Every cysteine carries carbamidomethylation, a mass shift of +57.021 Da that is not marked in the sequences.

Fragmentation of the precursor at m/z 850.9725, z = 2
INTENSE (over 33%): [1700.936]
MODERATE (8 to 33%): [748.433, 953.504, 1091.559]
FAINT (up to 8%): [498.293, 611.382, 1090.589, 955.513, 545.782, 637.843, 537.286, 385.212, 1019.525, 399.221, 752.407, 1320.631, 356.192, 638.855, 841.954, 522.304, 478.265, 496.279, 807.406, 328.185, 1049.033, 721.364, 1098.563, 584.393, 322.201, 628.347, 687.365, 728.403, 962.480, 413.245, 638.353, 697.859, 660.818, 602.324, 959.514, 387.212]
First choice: VVIDAIHPEVAVAPDR
Probability correct: 0.90
Not ruled out: none
Mods: none; Monoisotopic mass: 1699.9257 Da; Backbone bonds with an ion: 5 of 15; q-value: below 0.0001
What each peak is:
328.185,internal-VID
399.221,internal-VIDA
496.279,internal-PEVAV
498.293,b5
545.782,y10++
602.324,y11++
611.382,b6
628.347,y6
637.843,y12++
748.433,b7
841.954,prec-H2O++
953.504,y9
1700.936,prec

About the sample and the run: The sample was sourced from Caulobacter vibrioides NA1000. Recorded for this sample: strain: NA1000; material: whole cells. Proteins were proteolysed with trypsin. MS used: timsTOF Pro.